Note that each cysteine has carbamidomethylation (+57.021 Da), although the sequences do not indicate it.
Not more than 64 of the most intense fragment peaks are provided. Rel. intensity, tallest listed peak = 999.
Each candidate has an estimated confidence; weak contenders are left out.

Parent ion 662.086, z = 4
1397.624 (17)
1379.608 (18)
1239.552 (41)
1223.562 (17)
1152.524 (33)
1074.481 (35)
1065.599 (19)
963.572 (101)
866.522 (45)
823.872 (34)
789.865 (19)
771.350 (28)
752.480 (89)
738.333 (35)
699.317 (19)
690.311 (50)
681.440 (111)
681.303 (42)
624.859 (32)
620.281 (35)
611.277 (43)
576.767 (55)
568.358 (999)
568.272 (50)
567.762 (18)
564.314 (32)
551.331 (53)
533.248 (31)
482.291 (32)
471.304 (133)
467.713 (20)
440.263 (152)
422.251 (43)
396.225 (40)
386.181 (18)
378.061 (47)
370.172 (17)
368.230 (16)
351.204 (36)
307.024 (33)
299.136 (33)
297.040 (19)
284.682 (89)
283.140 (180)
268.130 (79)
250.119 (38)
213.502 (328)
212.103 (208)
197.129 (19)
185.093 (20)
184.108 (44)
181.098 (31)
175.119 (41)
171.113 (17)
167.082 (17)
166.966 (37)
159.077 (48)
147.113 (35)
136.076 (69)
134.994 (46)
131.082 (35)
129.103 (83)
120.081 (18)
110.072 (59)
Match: ASPGHSPHYFAASSPTSPNALPPARK, 99%
Modifications: none
Elemental formula: C118H177N35O35
Calculated mass: 2644.3146 Da
Protein's organism: Homo sapiens
Neutral mass: 2644.315 Da
Marked peaks:
y1: 147.113
y4: 471.304
y5: 568.358
y5++: 284.682
y6: 681.440
y7: 752.480
y8: 866.522
y9: 963.572
y9++: 482.291
y12++: 624.859
b2: 159.077
b8: 771.350
b8++: 386.181
b9++: 467.713
b11: 1152.524
b11++: 576.767
b12: 1223.562
b14: 1397.624
b14++: 699.317
y1-H2O: 129.103
y5-NH3: 551.331
y7-NH3++: 368.230
b11-H2O++: 567.762
b14-H2O: 1379.608
b14-H2O++: 690.311
a2: 131.082
int. SP-H2O: 167.082
int. PN-CO: 184.108
int. SP: 185.093
int. PN: 212.103
int. PNA: 283.140
int. SPN: 299.136
int. SPNA: 370.172
int. PNAL: 396.225
int. PPAR: 422.251
int. PTSPNA: 568.272
immonium H: 110.072
immonium F: 120.081
immonium Y: 136.076

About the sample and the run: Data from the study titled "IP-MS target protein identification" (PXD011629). Sample conditions: material: SDS-PAGE gel band of immunoprecipitate; treatment: immunoprecipitation with monoclonal antibody; extract: antibody pull-down, in-gel digest. The digestion used trypsin. The method of fragmentation was HCD.